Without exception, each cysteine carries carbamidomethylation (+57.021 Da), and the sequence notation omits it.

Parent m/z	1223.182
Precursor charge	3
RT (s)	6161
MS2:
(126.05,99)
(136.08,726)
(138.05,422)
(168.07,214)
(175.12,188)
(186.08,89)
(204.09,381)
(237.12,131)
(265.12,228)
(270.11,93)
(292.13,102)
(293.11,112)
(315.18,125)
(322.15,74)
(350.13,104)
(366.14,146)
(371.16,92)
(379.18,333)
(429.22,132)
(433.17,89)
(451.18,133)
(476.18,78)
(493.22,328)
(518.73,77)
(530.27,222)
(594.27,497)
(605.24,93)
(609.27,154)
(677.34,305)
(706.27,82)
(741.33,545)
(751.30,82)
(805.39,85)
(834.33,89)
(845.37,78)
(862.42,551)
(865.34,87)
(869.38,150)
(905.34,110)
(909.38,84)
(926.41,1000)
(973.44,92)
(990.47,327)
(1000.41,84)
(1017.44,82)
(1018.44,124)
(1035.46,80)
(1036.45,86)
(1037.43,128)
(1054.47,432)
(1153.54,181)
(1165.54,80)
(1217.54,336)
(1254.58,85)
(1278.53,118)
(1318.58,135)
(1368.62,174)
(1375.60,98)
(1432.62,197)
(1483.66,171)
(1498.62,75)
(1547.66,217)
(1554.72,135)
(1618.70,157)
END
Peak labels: 926.41 (y8), 136.08 (imm Y), 862.42 (y8-CH4SO), 741.33 (y6), 594.27 (y5), 1054.47 (y9), 1217.54 (y10), 379.18 (y3), 493.22 (y4), 990.47 (y9-CH4SO), 677.34 (y6-CH4SO), 265.12 (a2), 1547.66 (y14), 1432.62 (y13), 175.12 (y1), 1153.54 (y10-CH4SO), 1368.62 (y13-CH4SO), 1483.66 (y14-CH4SO), 1618.70 (y15), 609.27 (y10++), 869.38 (y7), 1318.58 (y11), 451.18 (b4), 429.22 (y4-CH4SO), 1037.43 (y9-NH3), 315.18 (y3-CH4SO), 1278.53 (b11), 293.11 (b2), 905.34 (b8-NH3), 350.13 (b3), 292.13 (YQ internal), 1375.60 (y12), 433.17 (b4-H2O), 865.34 (b7), 1036.45 (y9-H2O), 805.39 (y7-CH4SO), 1254.58 (y11-CH4SO), 909.38 (y8-NH3), 1017.44 (b9-H2O), 751.30 (b6), 1035.46 (b9), 518.73 (y9-H2O++), 1498.62 (b13), 322.15 (y2)
Top candidate: YEGTWNNGLQDGYGTETYADGGTYQGQFTNGM(+15.99)R
Estimated confidence: 99%
Calculated mass: 3666.5230 Da
Intensity explained: 77%
Backbone bonds with an ion: 23 of 32
Organism: Mus musculus
Order not shown by the fragments: Y1-E2, W5-N6, G8-L9, Q10-D11, G12-Y13, G14-Y18

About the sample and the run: Material from Mus musculus was analysed. Conditions of this sample: genotype: wild type; material: skeletal muscle; extract: integral membrane fraction (carbonate-extracted); time: adult. enzyme=trypsin.